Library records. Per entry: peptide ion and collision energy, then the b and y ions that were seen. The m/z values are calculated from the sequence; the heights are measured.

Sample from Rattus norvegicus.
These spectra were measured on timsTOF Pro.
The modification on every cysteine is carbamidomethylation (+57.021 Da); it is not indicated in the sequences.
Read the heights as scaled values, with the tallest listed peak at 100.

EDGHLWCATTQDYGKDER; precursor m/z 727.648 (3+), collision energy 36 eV
{304.1616, 6}(y2) {419.1885, 53}(y3) {439.1572, 59}(b4) {441.7012, 100}(y7(2+)) {552.2413, 47}(b5) {556.2543, 50}(y9(2+)) {604.3049, 35}(y5) {606.7782, 69}(y10(2+))
{722.3121, 53}(y12(2+)) {738.3206, 26}(b6) {767.3682, 40}(y6) {815.3517, 74}(y13(2+)) {871.8938, 35}(y14(2+)) {882.3952, 50}(y7) {898.3512, 38}(b7) {939.3916, 23}(b16(2+))
{969.3883, 32}(b8) {1010.4537, 38}(y8) {1026.4474, 44}(y17(2+)) {1070.4360, 5}(b9) {1111.5015, 30}(y9) {1212.5491, 11}(y10) {1283.5862, 34}(y11)

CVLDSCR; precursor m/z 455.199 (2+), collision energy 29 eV
{260.1064, 12}(b2) {335.1496, 14}(y2) {422.1816, 29}(y3) {537.2086, 56}(y4) {650.2927, 100}(y5) {749.3610, 19}(y6)

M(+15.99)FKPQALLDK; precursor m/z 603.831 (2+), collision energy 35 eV
{488.3079, 30}(y4) {520.2588, 99}(b4) {648.3174, 13}(b5) {687.4036, 90}(y6) {719.3545, 74}(b6) {784.4564, 100}(y7) {832.4386, 27}(b7) {945.5226, 71}(b8)
{1059.6198, 36}(y9) {1060.5496, 57}(b9)